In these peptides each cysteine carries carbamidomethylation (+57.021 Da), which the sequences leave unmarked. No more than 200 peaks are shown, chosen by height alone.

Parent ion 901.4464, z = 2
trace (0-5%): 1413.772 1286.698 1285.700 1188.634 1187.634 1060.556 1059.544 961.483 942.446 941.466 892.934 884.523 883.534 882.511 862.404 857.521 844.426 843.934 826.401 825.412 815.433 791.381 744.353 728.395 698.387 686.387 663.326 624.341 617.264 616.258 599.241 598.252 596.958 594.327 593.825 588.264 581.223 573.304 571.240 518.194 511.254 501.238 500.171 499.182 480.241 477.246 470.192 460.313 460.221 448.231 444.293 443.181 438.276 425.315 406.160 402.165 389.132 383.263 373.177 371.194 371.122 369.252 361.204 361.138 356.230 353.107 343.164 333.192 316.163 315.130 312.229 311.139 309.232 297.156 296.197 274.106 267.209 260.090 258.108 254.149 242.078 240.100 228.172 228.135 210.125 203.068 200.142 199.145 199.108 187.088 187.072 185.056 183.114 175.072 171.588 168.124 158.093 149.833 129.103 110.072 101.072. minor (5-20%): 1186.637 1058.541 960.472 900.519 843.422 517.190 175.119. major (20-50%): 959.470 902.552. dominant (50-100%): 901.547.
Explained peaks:
y1 +R 175.119
y2 +W 361.204
y3 +S 448.231
y6 +SGA 663.326
y7 +Q 791.381
y9 +PA 959.470
y9^2 480.241
y10 +V 1058.541
y11 +K 1186.637
y11^2 593.825
y12 +V 1285.700
y13 +Q 1413.772
y16^2 +SGE 843.934
b2 +DS 203.068
b3 +G 260.090
b4 +E 389.132
b5 +Q 517.190
b6 +V 616.258
b7 +K 744.353
b8 +V 843.422
y1-17 158.093
y9-18 941.466
y9-17 942.446
y13-18^2 698.387
b2-18 185.056
b3-18 242.078
b4-18 371.122
b5-18 499.182
b6-18 598.252
b8-18 825.412
b8-17 826.401
a2 175.072
a4 361.138
a6 588.264
a8 815.433
precursor-17^2 892.934
int(GE) 187.072
int(QV-28) 200.142
int(QV) 228.135
int(VK) 228.172
int(EQ-18) 240.100
int(EQ) 258.108
int(SGE) 274.106
int(PAQ) 297.156
int(GEQ) 315.130
int(QVK) 356.230
int(SGEQ) 402.165
Q immonium 101.072
b5+i 518.194
y11^2+i 594.327
b6+i 617.264
b8+i 844.426
y9+i 960.472
y9+2i 961.483
y10+i 1059.544
y10+2i 1060.556
y11+i 1187.634
y11+2i 1188.634
y12+i 1286.698
ID: DSGEQVKVPAQSGASWR (near certain, 99%)
Calculated monoisotopic mass: 1800.8755 Da | Protein's organism: Neurospora crassa | Observed mass: 1800.878 Da | Order not shown by the fragments: P9-A10, S12-A14

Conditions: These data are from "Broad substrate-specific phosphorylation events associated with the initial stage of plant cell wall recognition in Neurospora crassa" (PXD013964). Organism: Neurospora crassa. Experimental condition: strain: FGSC 2489; genotype: wild type; medium: Vogel's salts, pre-grown on 2% sucrose; treatment: D-galacturonic acid + L-rhamnose; dose: 1 mM each; time: 2 minute. The peptides result from digestion with trypsin. Mass spectrometer: Q Exactive.